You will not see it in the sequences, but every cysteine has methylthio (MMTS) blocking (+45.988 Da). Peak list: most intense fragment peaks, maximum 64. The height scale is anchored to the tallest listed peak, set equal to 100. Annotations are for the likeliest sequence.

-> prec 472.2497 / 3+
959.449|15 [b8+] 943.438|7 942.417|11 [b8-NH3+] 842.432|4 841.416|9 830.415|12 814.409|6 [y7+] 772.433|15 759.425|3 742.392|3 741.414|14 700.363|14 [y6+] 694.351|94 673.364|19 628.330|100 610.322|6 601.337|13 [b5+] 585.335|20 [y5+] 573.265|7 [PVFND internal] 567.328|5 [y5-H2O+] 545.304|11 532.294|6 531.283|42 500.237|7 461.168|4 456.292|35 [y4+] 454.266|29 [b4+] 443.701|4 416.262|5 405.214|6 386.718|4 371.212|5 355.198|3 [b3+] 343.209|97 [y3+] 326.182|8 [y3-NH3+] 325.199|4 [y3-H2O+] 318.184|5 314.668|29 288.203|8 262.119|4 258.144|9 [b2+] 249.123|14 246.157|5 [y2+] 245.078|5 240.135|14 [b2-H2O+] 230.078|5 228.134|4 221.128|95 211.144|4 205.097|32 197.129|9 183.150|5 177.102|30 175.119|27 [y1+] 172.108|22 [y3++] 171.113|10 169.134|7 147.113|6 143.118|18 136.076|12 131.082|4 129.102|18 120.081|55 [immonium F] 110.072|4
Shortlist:
  KEPVFNDELPAR: 0.99
Modified residues: none; Mass error: +1.4 ppm; Matched intensity: 36%; Bond coverage: 10 of 11; Measured neutral mass: 1413.727 Da; Order not fixed by the main ion series: K1-E2

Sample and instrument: This one is from Rattus norvegicus. Experimental condition: strain: BXH6 recombinant inbred; material: liver; genotype: Tuft1 nonsense mutant. Enzyme used for proteolysis: trypsin. Which instrument and fragmentation? Orbitrap Exploris 480 and HCD.